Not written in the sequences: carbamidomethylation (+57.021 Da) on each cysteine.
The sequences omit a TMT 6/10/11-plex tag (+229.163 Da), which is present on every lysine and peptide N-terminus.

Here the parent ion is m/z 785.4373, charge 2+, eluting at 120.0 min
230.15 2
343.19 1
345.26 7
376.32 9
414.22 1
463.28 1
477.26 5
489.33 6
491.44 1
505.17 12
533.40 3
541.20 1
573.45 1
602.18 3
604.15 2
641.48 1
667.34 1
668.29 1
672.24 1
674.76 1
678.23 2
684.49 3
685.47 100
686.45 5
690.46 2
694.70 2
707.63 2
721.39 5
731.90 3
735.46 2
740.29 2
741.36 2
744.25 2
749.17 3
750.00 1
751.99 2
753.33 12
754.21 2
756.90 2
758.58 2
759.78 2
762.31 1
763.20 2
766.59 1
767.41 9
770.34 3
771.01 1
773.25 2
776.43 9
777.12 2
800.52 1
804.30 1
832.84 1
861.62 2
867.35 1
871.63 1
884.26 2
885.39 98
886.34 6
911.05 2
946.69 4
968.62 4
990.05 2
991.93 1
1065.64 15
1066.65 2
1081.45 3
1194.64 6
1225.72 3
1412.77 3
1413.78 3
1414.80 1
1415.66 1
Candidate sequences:
1. DCPPADPVIK - 99%
PTMs: only the fixed ones
Chemical formula: C64[13C]8H118N14[15N]2O20S
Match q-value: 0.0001
Protein match: Glutathione S-transferase theta-1 (Gstt1, Q01579)
Organism: Rattus norvegicus
Order not fixed by the main ion series: P4-A5, P7-V8
Interpreted peaks: 345.26 is b1; 376.32 is y1; 477.26 is a2; 489.33 is y2; 505.17 is b2; 533.40 is y8(2+); 602.18 is b3; 685.47 is y4; 686.45 is y4 M+1; 753.33 is b5-NH3; 754.21 is b5-NH3 M+1; 770.34 is b5; 776.43 is p-H2O(2+); 885.39 is b6; 886.34 is b6 M+1; 968.62 is y7; 1065.64 is y8; 1066.65 is y8 M+1; 1081.45 is b8; 1194.64 is b9; 1225.72 is y9

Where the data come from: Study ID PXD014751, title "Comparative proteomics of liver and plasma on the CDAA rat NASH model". The sample was sourced from Rattus norvegicus. Sample conditions: strain: Han Wistar (RjHan:WI); time: 12 weeks on diet; diet: CDAA and CSAA animals mixed in one TMT plex. Digestion: trypsin. Fragment spectra were generated by CID and measured on Orbitrap Fusion Lumos. Fragment m/z values are accurate only to about 0.5.